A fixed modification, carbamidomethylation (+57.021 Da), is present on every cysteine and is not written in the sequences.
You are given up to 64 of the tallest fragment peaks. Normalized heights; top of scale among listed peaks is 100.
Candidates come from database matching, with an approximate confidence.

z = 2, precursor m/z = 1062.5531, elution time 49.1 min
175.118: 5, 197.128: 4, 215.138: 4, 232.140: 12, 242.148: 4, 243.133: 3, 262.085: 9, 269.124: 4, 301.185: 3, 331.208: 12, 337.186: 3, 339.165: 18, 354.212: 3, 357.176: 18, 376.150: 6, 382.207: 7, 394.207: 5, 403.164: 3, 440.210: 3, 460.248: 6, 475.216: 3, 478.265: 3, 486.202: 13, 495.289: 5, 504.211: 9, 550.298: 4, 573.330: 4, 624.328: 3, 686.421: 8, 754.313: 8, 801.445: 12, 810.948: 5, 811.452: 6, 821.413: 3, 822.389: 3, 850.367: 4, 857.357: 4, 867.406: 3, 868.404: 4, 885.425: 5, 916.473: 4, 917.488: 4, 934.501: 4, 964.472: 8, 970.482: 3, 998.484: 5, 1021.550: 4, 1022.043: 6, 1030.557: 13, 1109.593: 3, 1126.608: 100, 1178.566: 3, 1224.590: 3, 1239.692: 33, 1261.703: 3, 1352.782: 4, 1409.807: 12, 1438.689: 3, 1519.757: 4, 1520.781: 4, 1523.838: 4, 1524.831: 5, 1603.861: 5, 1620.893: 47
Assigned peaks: [(175.118, "y1"), (232.140, "y2"), (331.208, "y3"), (460.248, "y4"), (573.330, "y5"), (686.421, "y6"), (801.445, "y7"), (916.473, "y8"), (1126.608, "y10"), (1239.692, "y11"), (1352.782, "y12"), (1409.807, "y13"), (1523.838, "y14"), (1620.893, "y15"), (810.948, "y15++"), (243.133, "b2"), (357.176, "b3"), (504.211, "b4"), (1438.689, "b13"), (1603.861, "y15-NH3"), (339.165, "b3-H2O"), (440.210, "b4-CH4SO"), (486.202, "b4-H2O"), (754.313, "b7-H2O"), (821.413, "b8-CH4SO"), (867.406, "b8-H2O"), (934.501, "b9-CH4SO"), (215.138, "a2"), (1030.557, "parent-CH4SO++"), (262.085, "int NM[Oxidation]"), (269.124, "int PNG"), (382.207, "int PNGL"), (495.289, "int PNGLL"), (811.452, "y15++ 13C"), (1524.831, "y14 13C")]
Putative IDs:
1. EINM[Oxidation]PNGLLPLDDILEVGR | high
Modifications: oxidation on M4
Molecular formula: C92H154N24O31S
Calculated monoisotopic mass: 2123.0933 Da
Mass error: -0.8 ppm
Matched intensity: 78%
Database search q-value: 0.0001
Order taken from the database: E1-I2, P10-L11

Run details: Sample source (organism): Nicotiana benthamiana. Conditions of this sample: material: leaf; treatment: biotin labelling; extract: streptavidin enrichment of biotinylated proteins. Proteins were proteolysed with trypsin. Instrument and fragmentation method: Q Exactive, HCD.